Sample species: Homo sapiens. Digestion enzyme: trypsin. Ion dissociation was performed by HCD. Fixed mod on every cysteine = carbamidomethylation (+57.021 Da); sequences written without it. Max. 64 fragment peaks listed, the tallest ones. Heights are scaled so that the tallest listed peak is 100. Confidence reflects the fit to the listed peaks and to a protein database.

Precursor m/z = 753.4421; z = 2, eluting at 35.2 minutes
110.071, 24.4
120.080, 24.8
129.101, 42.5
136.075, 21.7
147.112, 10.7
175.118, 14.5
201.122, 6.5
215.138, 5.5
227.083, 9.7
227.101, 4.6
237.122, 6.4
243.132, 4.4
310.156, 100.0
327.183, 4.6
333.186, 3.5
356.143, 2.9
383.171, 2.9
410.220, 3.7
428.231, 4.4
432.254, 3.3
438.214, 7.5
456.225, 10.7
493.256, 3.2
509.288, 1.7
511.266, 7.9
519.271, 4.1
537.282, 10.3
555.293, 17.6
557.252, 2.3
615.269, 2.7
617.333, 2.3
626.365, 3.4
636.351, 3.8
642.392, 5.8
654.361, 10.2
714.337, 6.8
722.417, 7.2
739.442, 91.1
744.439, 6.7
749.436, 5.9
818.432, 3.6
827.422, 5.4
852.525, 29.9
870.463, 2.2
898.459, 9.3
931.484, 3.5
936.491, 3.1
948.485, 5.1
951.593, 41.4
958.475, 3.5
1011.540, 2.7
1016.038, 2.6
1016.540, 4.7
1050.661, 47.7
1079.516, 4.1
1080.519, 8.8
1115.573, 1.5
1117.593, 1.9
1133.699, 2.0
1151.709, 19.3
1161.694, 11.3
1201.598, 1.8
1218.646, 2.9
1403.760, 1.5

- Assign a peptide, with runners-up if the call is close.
  K(bio)TVVLPPIVASR (good)

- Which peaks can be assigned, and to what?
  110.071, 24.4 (none)
120.080, 24.8 (none)
129.101, 42.5 (none)
136.075, 21.7 (none)
147.112, 10.7 (none)
175.118, 14.5 (y1)
201.122, 6.5 (int TV)
215.138, 5.5 (none)
227.083, 9.7 (none)
227.101, 4.6 (none)
237.122, 6.4 (none)
243.132, 4.4 (none)
310.156, 100.0 (none)
327.183, 4.6 (a1)
333.186, 3.5 (y3)
356.143, 2.9 (none)
383.171, 2.9 (none)
410.220, 3.7 (none)
428.231, 4.4 (a2)
432.254, 3.3 (y4)
438.214, 7.5 (b2-H2O)
456.225, 10.7 (b2)
493.256, 3.2 (none)
509.288, 1.7 (none)
511.266, 7.9 (none)
519.271, 4.1 (none)
537.282, 10.3 (b3-H2O)
555.293, 17.6 (b3)
557.252, 2.3 (none)
615.269, 2.7 (none)
617.333, 2.3 (none)
626.365, 3.4 (a4)
636.351, 3.8 (b4-H2O)
642.392, 5.8 (y6)
654.361, 10.2 (b4)
714.337, 6.8 (none)
722.417, 7.2 (y7-NH3)
739.442, 91.1 (y7)
744.439, 6.7 (precursor-H2O++)
749.436, 5.9 (b5-H2O)
818.432, 3.6 (none)
827.422, 5.4 (none)
852.525, 29.9 (y8)
870.463, 2.2 (none)
898.459, 9.3 (none)
931.484, 3.5 (none)
936.491, 3.1 (none)
948.485, 5.1 (none)
951.593, 41.4 (y9)
958.475, 3.5 (none)
1011.540, 2.7 (none)
1016.038, 2.6 (none)
1016.540, 4.7 (none)
1050.661, 47.7 (y10)
1079.516, 4.1 (none)
1080.519, 8.8 (none)
1115.573, 1.5 (none)
1117.593, 1.9 (none)
1133.699, 2.0 (y11-H2O)
1151.709, 19.3 (y11)
1161.694, 11.3 (none)
1201.598, 1.8 (none)
1218.646, 2.9 (none)
1403.760, 1.5 (none)